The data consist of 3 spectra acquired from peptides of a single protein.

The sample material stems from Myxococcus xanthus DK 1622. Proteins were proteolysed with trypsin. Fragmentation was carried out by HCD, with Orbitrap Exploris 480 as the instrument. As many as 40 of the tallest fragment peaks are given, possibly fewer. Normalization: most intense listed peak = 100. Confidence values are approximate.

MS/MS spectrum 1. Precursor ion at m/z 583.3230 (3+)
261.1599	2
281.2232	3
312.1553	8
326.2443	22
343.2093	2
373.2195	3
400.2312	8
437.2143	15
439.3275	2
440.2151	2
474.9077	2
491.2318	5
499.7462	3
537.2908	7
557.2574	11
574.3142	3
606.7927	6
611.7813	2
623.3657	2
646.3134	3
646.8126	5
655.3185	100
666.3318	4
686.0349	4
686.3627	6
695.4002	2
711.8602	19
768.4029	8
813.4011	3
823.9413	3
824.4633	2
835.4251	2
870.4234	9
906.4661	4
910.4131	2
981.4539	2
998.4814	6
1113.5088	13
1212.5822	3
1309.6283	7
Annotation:
343.2093	y3
400.2312	y4
537.2908	y5
666.3318	y6
813.4011	y7
870.4234	y8
998.4814	y9
499.7462	y9²⁺
1113.5088	y10
557.2574	y10²⁺
1212.5822	y11
606.7927	y11²⁺
1309.6283	y12
655.3185	y12²⁺
711.8602	y13²⁺
474.9077	y13³⁺
768.4029	y14²⁺
326.2443	b3
439.3275	b4
981.4539	y9-NH3
491.2318	y9-NH3²⁺
646.3134	y12-H2O²⁺
312.1553	internal-PVD
440.2151	internal-PVDQ
646.8126	y12-H2O²⁺+i
Peptide: LVILPVDQGFEHGPAR
Match confidence: 0.99

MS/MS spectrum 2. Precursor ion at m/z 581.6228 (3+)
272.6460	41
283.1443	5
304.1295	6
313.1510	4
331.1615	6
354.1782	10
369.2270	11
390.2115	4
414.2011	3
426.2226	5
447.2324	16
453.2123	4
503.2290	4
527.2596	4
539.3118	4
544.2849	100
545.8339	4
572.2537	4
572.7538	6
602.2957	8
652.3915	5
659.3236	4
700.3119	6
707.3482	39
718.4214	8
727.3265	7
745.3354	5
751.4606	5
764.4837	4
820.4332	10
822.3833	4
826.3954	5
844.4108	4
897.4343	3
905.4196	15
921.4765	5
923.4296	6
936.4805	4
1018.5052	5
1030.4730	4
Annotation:
390.2115	y4
447.2324	y5
544.2849	y6
272.6460	y6²⁺
707.3482	y7
354.1782	y7²⁺
820.4332	y8
921.4765	y9
503.2290	b5
602.2957	b6
659.3236	b7
822.3833	b8
923.4296	b9
527.2596	y6-NH3
905.4196	b9-H2O
1018.5052	b10-H2O
Peptide: LGC[Carbamidomethyl]TAVGYTIYPGSGAR
Match confidence: 0.99

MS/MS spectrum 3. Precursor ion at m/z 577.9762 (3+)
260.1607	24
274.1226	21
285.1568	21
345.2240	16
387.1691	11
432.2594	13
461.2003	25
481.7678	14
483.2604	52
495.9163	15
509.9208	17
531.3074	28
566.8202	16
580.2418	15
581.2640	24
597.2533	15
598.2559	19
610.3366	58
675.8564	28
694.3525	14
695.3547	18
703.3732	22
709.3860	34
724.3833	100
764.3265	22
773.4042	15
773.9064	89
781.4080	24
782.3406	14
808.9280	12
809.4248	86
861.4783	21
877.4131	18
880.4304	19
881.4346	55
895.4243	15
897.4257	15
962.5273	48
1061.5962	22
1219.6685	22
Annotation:
345.2240	y3
861.4783	y8
962.5273	y9
481.7678	y9²⁺
1061.5962	y10
531.3074	y10²⁺
566.8202	y11²⁺
1219.6685	y12
610.3366	y12²⁺
675.8564	y13²⁺
724.3833	y14²⁺
483.2604	y14³⁺
781.4080	y15²⁺
285.1568	b3
694.3525	b14²⁺
387.1691	internal-PMSA
Peptide: VANPMSAVTSSVKDAVR
Match confidence: 0.99

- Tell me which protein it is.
  fructose-bisphosphate aldolase (MXAN_3743, Q1D5Z8).

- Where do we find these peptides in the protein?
  LVILPVDQGFEHGPAR (57-72), VANPMSAVTSSVKDAVR (131-147), LGCTAVGYTIYPGSGAR (148-164).

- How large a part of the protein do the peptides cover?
  Out of 324 residues, 50; that is 15%.